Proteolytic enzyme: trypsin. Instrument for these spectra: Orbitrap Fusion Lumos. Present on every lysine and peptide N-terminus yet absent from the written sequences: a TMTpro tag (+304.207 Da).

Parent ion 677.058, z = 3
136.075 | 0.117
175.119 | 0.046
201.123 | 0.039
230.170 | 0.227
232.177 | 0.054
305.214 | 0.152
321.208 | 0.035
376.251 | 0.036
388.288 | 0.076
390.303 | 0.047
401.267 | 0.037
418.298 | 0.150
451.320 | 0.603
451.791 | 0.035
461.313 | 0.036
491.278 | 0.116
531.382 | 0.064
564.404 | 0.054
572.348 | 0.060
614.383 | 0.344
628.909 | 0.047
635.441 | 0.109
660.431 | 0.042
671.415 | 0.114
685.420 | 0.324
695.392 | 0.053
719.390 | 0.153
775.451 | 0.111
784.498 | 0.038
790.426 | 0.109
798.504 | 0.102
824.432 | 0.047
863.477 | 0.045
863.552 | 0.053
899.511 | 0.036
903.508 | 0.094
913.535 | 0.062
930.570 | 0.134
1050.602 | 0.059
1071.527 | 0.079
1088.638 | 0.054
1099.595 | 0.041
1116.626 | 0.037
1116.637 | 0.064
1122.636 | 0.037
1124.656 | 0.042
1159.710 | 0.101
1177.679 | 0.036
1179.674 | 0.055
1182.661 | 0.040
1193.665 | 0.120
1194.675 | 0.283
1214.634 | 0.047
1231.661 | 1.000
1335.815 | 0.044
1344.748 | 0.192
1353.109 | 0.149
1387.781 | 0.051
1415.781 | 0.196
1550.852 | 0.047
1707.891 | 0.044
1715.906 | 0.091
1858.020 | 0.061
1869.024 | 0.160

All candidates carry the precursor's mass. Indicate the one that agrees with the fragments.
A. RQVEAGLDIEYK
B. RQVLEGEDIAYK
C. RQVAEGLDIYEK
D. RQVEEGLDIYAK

The peptide is RQVLEGEDIAYK (B). b and y ion matches: 4 for A, 13 for B, 2 for C and 8 for D.

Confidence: almost certain
Assigned peaks:
- imm(Y), 136.075
- cleaved tag, 305.214
- b4++, 401.267
- y1, 451.320
- b1, 461.313
- b2-NH3, 572.348
- y2, 614.383
- b3-NH3, 671.415
- y3, 685.420
- b4-NH3, 784.498
- y4, 798.504
- y5, 913.535
- b5, 930.570
- a7, 1088.638
- y7, 1099.595
- b7, 1116.637
- b8-NH3, 1214.634
- b8, 1231.661
- b9, 1344.748
- a10, 1387.781
- b10, 1415.781